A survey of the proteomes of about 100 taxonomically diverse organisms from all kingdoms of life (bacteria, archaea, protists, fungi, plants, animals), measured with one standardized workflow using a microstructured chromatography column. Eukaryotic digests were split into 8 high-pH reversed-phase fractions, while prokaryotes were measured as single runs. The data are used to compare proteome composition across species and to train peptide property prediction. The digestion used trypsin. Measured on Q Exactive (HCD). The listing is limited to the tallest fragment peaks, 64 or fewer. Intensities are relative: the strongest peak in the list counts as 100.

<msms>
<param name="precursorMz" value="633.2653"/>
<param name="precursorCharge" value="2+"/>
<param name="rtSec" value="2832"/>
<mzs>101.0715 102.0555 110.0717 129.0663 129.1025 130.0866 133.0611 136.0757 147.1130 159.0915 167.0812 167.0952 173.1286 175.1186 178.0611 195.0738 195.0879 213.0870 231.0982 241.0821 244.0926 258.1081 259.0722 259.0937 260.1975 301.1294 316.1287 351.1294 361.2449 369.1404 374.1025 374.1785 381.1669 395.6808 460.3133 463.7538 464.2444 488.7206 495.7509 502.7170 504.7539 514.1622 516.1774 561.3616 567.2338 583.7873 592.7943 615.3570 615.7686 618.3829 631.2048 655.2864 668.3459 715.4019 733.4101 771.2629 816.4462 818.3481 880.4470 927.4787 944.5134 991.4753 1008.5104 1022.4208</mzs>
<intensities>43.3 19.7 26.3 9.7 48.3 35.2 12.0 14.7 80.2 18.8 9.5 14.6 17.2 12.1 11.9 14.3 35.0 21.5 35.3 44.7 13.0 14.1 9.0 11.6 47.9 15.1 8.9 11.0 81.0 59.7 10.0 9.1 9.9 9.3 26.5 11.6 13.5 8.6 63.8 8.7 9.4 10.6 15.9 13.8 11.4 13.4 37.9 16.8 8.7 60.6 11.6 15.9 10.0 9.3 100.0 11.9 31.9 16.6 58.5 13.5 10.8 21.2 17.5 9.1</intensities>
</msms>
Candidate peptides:
1) GHWHHYWEN	0.75
Annotation:
y1	133.0611
b2	195.0879
b3	381.1669
b5	655.2864
b6	818.3481
b7 2+	502.7170
b8 2+	567.2338
y2-H2O	244.0926
a2	167.0952
immonium E	102.0555
immonium H	110.0717
immonium Y	136.0757
immonium W	159.0915